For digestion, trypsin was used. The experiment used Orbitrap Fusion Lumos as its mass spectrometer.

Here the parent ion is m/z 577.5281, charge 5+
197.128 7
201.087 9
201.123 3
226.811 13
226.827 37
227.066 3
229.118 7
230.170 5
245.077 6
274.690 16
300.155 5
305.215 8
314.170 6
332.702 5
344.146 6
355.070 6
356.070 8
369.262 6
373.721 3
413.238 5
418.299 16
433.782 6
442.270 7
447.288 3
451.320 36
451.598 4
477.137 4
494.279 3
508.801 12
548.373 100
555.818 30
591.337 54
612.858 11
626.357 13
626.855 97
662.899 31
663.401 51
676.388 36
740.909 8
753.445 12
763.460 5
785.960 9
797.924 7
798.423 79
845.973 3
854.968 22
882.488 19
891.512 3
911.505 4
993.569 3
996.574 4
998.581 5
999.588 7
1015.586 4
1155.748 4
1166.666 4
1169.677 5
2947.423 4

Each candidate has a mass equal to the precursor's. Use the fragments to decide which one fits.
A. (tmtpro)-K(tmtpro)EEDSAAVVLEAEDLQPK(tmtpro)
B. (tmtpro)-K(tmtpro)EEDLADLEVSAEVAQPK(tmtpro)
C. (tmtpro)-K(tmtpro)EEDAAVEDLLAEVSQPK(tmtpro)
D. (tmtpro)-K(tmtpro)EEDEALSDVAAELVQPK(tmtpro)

The answer is C.

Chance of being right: 99%
Matched peaks:
internal-AE 201.09
internal-VE-CO 201.12
internal-ED-H2O 227.07
internal-VE 229.12
internal-ED 245.08
y2++ 274.69
internal-AVE 300.16
whole tag 305.22
internal-LAE 314.17
internal-VED 344.15
b1++ 369.26
y4-NH3++ 373.72
internal-DLLA 413.24
b2++ 433.78
y1 451.32
y2 548.37
b4++ 555.82
b5++ 591.34
b6++ 626.86
b7++ 676.39
b8++ 740.91
y4 763.46
b9++ 798.42
b10++ 854.97
b11++ 911.51